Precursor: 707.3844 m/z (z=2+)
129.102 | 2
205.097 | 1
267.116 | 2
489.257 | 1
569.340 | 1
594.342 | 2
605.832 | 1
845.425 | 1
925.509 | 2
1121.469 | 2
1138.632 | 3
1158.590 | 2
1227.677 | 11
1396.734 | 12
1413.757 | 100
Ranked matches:
#1 RVLAEVQEGRAW: 0.90
PTMs: none
Molecular formula: C62H100N20O18
Calculated monoisotopic mass: 1412.7524 Da
Share of listed intensity explained: 78%
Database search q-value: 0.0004
Taxon: Homo sapiens
Observed mass: 1412.754 Da
Residues the ladder does not order: R1-V2, L3-E5, V6-E8, G9-R10
Peak annotations: 205.097 -> y1 | 489.257 -> y4 | 569.340 -> b5 | 845.425 -> y7 | 925.509 -> b8 | 1138.632 -> b10 | 1158.590 -> y10 | 1413.757 -> precursor

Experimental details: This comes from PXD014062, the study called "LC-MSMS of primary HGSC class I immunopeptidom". This one is from Homo sapiens. Sample conditions: material: ovarian tumor tissue; clinical group: high-grade serous ovarian carcinoma; extract: MHC class I immunoprecipitated peptides (W6/32). No protease step here; the peptides were measured undigested. Instrument | Q Exactive HF.